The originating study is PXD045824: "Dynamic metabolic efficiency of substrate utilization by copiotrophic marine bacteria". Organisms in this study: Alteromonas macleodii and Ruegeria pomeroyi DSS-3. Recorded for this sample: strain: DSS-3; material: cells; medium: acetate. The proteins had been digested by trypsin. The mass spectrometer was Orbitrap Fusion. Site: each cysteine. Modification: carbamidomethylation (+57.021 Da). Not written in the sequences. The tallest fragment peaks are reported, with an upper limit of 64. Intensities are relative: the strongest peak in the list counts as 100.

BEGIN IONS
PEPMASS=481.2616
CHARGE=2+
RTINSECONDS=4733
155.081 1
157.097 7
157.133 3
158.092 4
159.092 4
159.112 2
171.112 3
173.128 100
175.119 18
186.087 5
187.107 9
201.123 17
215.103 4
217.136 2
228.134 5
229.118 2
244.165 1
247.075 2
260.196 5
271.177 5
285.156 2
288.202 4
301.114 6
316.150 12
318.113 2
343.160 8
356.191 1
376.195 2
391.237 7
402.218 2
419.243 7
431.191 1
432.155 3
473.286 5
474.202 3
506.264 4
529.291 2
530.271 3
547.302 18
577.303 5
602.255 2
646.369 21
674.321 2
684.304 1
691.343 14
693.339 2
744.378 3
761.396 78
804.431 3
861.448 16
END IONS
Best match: SIDVQMLR
Estimated confidence: firm
Theoretical neutral mass: 960.5063 Da
Error: +2.5 ppm
Bond coverage: 6 of 7
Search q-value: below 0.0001
From protein: MotA/TolQ/ExbB proton channel family protein (SPO3172, Q5LNN1)
Species: Ruegeria pomeroyi
Measured neutral mass: 960.509 Da
Order not shown by the fragments: S1-I2
Identified fragments: 175.119 = y1, 288.202 = y2, 419.243 = y3, 547.302 = y4, 646.369 = y5, 761.396 = y6, 201.123 = b2, 316.150 = b3, 674.321 = b6, 158.092 = y1-17, 271.177 = y2-17, 402.218 = y3-17, 529.291 = y4-18, 530.271 = y4-17, 173.128 = a2, 187.107 = internal-DV-28, 215.103 = internal-DV, 228.134 = internal-VQ, 229.118 = internal-ID, 343.160 = internal-DVQ, 474.202 = internal-DVQM
Further peaks fit a co-eluting peptide: VGLNADMLK/2 at m/z 480.76, with 157.097 = b2, 260.196 = y2, 391.237 = y3, 506.264 = y4, 577.303 = y5, 691.343 = y6, 804.431 = y7, 861.448 = y8